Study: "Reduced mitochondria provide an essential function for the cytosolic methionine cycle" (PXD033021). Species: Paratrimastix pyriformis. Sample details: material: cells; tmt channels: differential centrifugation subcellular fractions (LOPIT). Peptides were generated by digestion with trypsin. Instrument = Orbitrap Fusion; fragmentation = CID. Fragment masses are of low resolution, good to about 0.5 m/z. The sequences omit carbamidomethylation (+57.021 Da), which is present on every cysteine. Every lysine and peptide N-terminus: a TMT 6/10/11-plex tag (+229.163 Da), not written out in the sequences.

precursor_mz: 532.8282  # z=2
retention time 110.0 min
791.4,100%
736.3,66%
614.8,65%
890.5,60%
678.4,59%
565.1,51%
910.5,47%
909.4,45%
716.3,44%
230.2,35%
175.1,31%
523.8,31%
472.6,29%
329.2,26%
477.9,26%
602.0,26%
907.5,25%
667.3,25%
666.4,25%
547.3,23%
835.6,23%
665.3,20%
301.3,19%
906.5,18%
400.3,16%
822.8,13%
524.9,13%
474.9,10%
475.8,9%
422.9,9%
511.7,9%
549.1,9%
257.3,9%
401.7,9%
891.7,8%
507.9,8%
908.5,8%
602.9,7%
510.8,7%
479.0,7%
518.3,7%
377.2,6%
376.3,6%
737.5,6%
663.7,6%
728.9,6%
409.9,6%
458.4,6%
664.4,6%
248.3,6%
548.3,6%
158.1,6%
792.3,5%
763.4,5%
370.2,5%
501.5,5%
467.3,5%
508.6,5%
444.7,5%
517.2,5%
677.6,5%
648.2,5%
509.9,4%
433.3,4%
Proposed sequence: VAFMLVR - 99%
Chemical formula: C47[13C]4H86N11[15N]O10S
Calculated mass: 1063.6415 Da
Precursor error: +0.3 ppm
Matched intensity: 41%
Protein: Ribosome assembly protein Noc2 (PAPYR_4195, A0ABQ8UNC4)
Taxon: Paratrimastix pyriformis
Peak assignments: 175.1 is y1, 518.3 is y4, 665.3 is y5, 736.3 is y6, 329.2 is b1, 400.3 is b2, 547.3 is b3, 678.4 is b4, 791.4 is b5, 890.5 is b6, 158.1 is y1-NH3, 370.2 is y3-NH3, 301.3 is a1, 523.8 is precursor-H2O(2+), 548.3 is b3 M+1, 737.5 is y6 M+1, 792.3 is b5 M+1